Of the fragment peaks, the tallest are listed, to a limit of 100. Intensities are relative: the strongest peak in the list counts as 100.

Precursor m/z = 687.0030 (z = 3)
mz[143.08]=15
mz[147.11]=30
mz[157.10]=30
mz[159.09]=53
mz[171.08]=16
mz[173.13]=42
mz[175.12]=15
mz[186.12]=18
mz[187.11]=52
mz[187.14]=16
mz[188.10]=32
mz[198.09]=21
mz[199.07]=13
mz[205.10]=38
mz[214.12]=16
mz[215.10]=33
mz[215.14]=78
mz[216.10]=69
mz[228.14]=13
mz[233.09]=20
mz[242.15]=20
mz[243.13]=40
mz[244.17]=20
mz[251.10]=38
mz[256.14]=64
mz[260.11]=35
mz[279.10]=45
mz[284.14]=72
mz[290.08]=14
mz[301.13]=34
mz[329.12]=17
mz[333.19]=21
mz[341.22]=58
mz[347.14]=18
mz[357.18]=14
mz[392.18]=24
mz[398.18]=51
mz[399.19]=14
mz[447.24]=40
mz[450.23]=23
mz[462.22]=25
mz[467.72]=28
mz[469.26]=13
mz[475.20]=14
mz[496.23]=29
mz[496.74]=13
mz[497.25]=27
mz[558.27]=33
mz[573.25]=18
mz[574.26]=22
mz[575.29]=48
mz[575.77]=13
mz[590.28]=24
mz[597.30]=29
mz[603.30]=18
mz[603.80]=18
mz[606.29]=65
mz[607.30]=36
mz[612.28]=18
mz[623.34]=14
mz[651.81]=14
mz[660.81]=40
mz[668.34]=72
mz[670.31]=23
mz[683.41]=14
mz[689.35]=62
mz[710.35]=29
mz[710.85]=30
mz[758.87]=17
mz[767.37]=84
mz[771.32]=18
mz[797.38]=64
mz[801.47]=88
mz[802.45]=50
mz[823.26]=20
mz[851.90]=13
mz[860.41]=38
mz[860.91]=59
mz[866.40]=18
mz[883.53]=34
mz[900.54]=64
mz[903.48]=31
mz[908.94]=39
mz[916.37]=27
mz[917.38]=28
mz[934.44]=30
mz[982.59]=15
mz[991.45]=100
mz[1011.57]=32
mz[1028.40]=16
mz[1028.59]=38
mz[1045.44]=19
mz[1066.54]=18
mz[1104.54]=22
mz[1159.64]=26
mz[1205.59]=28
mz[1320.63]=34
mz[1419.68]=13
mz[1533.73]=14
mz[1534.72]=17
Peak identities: {"175.12": "y1", "450.23": "y4", "597.30": "y5", "668.34": "y6", "797.38": "y7", "399.19": "y7^2", "934.44": "y8", "467.72": "y8^2", "991.45": "y9", "496.23": "y9^2", "1104.54": "y10", "1205.59": "y11", "603.30": "y11^2", "1320.63": "y12", "660.81": "y12^2", "1419.68": "y13", "710.35": "y13^2", "1533.73": "y14", "767.37": "y14^2", "860.41": "y15^2", "908.94": "y16^2", "606.29": "y16^3", "243.13": "b2", "651.81": "y12-H2O^2", "758.87": "y14-NH3^2", "851.90": "y15-NH3^2", "215.14": "a2", "398.18": "PWN internal", "497.25": "PWNV internal", "612.28": "PWNVD internal", "159.09": "immonium W", "603.80": "y11^2 isotope", "710.85": "y13^2 isotope", "860.91": "y15^2 isotope", "1534.72": "y14 isotope"}
Match: LEPWNVDTIGHEAFSTSR
Certainty: confident, 99%
Calculated monoisotopic mass: 2057.9807 Da
Bond coverage: 14 of 17
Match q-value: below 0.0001
Precursor neutral mass: 2057.987 Da
Another precursor seems to contribute: TMEGDC[+57.0215]EVAYTIVQEGEK (3+), giving y1 147.11, b2 233.09, y4 462.22, y5 590.28, y6 689.35, b7 823.26, y8 903.48, y9 1066.54

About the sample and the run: The protease here was trypsin. These are HCD spectra.